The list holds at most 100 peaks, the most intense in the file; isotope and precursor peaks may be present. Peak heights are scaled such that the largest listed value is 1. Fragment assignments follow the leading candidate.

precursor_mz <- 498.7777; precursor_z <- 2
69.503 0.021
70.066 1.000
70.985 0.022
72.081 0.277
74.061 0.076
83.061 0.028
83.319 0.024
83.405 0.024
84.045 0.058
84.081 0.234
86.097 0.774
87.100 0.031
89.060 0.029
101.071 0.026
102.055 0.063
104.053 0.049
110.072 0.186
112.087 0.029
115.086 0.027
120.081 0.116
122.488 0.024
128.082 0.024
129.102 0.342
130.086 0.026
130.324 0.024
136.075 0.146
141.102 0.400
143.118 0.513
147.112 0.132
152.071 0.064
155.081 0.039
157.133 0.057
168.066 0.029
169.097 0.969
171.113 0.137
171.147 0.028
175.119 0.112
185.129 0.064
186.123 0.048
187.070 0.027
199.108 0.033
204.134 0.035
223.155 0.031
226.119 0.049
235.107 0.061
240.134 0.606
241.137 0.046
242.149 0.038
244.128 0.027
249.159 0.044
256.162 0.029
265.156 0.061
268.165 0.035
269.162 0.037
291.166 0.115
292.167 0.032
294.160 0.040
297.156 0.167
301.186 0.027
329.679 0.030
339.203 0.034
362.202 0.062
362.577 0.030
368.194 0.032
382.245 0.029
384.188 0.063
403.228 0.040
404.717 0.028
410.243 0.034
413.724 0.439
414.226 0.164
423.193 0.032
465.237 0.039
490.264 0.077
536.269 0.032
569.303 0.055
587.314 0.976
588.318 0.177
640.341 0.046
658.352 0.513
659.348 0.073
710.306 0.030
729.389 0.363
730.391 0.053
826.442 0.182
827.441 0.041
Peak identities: y1 at 147.112, y2 at 204.134, y3 at 291.166, y4 at 362.202, y6 at 490.264, y7 at 587.314, y7++ at 294.160, y8 at 658.352, y8++ at 329.679, y9 at 729.389, y10 at 826.442, y10++ at 413.724, b2 at 171.113, b3 at 268.165, b4 at 339.203, b5 at 410.243, y1-H2O at 129.102, y1-NH3 at 130.086, y2-H2O at 186.123, y7-H2O at 569.303, y8-H2O at 640.341, y10-H2O++ at 404.717, a2 at 143.118, a5 at 382.245, int PA-CO at 141.102, int PG at 155.081, int PA at 169.097, int APG at 226.119, int PAA at 240.134, int AAPG at 297.156, int PGAAS at 384.188, immonium P at 70.066, immonium K-NH3 at 84.081, immonium L/I at 86.097, immonium L/I isotope at 87.100, int PAA isotope at 241.137, y3 isotope at 292.167, y10++ isotope at 414.226, y7 isotope at 588.318, y9 isotope at 730.391, y10 isotope at 827.441
Call: GLPAAPGAASGK
Posterior probability: 0.99
Competing matches: none found
Modifications: none; Chemical formula: C43H73N13O14; Precursor error: +0.9 ppm; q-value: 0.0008; From protein: Pyruvate, phosphate dikinase (ppdK, E6MEY3); Species: Pseudoramibacter alactolyticus

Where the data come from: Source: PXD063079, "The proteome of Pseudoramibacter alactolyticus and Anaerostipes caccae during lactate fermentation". Organisms in this study: Anaerostipes caccae and Pseudoramibacter alactolyticus. Recorded for this sample: material: cells; time: mid-exponential phase. Digested with trypsin. Instrument used: Q Exactive. Fragmentation used: HCD.